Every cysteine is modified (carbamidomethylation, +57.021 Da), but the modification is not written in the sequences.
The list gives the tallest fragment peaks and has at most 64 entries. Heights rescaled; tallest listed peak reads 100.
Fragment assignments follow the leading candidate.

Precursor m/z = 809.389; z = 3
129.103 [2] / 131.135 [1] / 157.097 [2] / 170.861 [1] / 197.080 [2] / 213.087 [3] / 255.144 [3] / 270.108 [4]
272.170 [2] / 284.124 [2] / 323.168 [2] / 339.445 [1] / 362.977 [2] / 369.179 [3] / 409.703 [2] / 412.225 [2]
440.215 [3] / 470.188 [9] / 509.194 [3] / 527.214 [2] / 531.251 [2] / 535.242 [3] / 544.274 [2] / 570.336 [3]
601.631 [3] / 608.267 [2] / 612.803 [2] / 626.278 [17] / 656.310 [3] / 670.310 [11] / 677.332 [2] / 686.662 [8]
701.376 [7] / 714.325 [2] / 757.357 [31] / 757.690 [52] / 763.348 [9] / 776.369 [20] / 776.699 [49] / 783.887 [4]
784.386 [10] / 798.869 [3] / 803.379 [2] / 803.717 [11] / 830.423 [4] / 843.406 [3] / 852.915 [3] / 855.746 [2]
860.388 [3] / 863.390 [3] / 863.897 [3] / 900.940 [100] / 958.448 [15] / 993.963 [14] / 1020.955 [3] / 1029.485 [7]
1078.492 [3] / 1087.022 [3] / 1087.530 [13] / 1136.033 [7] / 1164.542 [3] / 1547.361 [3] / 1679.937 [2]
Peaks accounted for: {"272.170": "y2", "570.336": "y5", "701.376": "y6", "830.423": "y7", "1087.530": "y9", "544.274": "y9++", "612.803": "y10++", "677.332": "y11++", "783.887": "y13++", "900.940": "y15++", "958.448": "y16++", "993.963": "y17++", "1029.485": "y18++", "1087.022": "y19++", "757.357": "y20+++", "157.097": "b2", "369.179": "b4", "440.215": "b5", "626.278": "b7", "860.388": "b9", "670.310": "b13++", "763.348": "b14++", "798.869": "b15++", "863.390": "b16++", "1020.955": "b19++", "255.144": "y2-NH3", "843.406": "y14-H2O++", "1078.492": "y19-NH3++", "608.267": "b7-H2O", "129.103": "a2", "803.379": "prec-H2O+++", "803.717": "prec-NH3+++", "213.087": "int(PD)", "270.108": "int(GPD)", "284.124": "int(PDA)", "470.188": "int(PDAAD)", "757.690": "y20+++ 13C", "863.897": "b16++ 13C"}
Peptide matches: {"VGPDAADPHGREHWAEMLANPR": "firm, 99%"}
Modifications: none
Calculated monoisotopic mass: 2425.1346 Da
Bonds covered: 16 of 21
Protein match: Synaptotagmin-3 (SYT3, Q9BQG1)
Taxon: Homo sapiens

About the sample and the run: The material is from Homo sapiens. The digest was prepared with trypsin. Fragmentation method: HCD.